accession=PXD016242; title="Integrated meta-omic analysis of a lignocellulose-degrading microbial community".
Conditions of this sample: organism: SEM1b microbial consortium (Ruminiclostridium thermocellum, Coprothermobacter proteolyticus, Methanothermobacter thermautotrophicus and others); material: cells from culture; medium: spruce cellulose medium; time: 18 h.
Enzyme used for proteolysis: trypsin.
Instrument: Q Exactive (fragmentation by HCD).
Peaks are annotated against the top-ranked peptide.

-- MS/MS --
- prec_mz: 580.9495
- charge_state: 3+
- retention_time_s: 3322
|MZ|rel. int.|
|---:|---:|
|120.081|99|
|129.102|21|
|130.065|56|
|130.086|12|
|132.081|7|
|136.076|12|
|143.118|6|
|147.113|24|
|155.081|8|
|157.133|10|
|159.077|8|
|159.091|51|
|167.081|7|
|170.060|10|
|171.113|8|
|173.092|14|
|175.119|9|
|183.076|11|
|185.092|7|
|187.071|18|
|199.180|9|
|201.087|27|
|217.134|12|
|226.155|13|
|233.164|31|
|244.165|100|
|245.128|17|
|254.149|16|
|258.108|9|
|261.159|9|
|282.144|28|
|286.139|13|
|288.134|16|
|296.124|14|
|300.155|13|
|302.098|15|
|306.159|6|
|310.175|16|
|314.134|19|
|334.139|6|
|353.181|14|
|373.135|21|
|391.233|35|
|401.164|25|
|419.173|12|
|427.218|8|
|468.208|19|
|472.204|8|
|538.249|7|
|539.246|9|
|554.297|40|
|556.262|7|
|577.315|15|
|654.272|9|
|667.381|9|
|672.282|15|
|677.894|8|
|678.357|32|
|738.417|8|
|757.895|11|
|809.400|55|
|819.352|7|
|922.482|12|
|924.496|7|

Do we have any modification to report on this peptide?
Nope.

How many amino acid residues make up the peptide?
15 amino acid residues.

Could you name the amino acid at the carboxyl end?
Lysine (K)

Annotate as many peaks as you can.
immonium F: 120.081
y1-H2O: 129.102
y1-NH3: 130.086
int AV-CO: 143.118
y1: 147.113
int AD-CO: 159.077
immonium W: 159.091
int AV: 171.113
a2: 173.092
b2-H2O: 183.076
int AD: 187.071
b2: 201.087
int FP-CO: 217.134
y2-H2O: 226.155
int FI-CO: 233.164
y2: 244.165
int FP: 245.128
int ADA: 258.108
int FI: 261.159
b3-H2O: 282.144
int VAD: 286.139
int TW: 288.134
b3: 300.155
int DAD: 302.098
int ADF: 334.139
b4-H2O: 353.181
int ADAD: 373.135
y3: 391.233
int MTW-H2O: 401.164
int MTW: 419.173
b5-H2O: 468.208
b6-H2O: 539.246
y4: 577.315
b7-H2O: 654.272
b7: 672.282
y5: 678.357
y6: 809.400
b8: 819.352
y7: 922.482

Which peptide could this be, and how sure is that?
EAVADADFIMTWFPK
Posterior probability: 0.99